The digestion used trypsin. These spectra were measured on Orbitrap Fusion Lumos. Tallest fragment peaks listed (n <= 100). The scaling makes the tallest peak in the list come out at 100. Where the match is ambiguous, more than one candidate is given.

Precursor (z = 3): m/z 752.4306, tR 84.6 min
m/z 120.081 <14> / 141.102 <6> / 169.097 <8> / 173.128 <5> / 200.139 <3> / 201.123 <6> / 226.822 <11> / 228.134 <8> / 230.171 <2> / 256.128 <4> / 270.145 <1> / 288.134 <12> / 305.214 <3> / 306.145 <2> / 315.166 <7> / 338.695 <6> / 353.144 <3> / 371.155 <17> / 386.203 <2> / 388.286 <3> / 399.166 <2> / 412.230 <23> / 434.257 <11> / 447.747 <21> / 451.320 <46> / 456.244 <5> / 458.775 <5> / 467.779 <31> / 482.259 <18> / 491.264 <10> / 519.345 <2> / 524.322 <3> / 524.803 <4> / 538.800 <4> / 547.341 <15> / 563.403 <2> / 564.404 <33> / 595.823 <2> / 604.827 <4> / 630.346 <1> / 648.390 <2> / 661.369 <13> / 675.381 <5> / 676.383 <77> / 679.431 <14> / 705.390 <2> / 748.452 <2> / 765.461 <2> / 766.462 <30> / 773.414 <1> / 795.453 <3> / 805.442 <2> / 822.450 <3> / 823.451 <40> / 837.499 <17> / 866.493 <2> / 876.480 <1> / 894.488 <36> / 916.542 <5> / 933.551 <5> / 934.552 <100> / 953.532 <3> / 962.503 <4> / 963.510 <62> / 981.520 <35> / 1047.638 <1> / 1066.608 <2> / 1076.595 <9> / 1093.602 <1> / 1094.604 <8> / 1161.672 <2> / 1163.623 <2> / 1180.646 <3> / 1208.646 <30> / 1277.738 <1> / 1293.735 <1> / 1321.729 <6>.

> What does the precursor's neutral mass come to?
Neutral mass: 2254.270 Da; formula: (m/z − 1.00728) × 3.

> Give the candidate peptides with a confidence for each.
(+304.21)-EIEFASLNIPASDIK(+304.21), probability 99%

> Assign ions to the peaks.
120.08: immonium F
141.10: int PA-CO
169.10: int PA
173.13: int SL-CO
200.14: int LN-CO
201.12: int SL
228.13: int LN
256.13: int PAS
288.13: int FAS-H2O
305.21: intact tag
306.15: int FAS
315.17: int SLN
371.16: int PASD
386.20: int ASLN
434.26: b1+
451.32: y1+
458.78: y6-H2O++
467.78: y6++
519.35: a2+
524.32: y7++
547.34: b2+
564.40: y2+
648.39: a3+
676.38: b3+
679.43: y3+
748.45: y4-H2O+
766.46: y4+
795.45: a4+
805.44: b4-H2O+
823.45: b4+
837.50: y5+
866.49: a5+
876.48: b5-H2O+
894.49: b5+
916.54: y6-H2O+
934.55: y6+
963.51: b6-H2O+
981.52: b6+
1047.64: y7+
1066.61: a7+
1076.60: b7-H2O+
1094.60: b7+
1161.67: y8+
1180.65: a8+
1208.65: b8+
1293.74: a9+
1321.73: b9+

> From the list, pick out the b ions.
b1, b2, b3, b4, b5, b6, b7, b8 and b9.

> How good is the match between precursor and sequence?
Theoretical m/z = 752.4308, thus error = -0.3 ppm.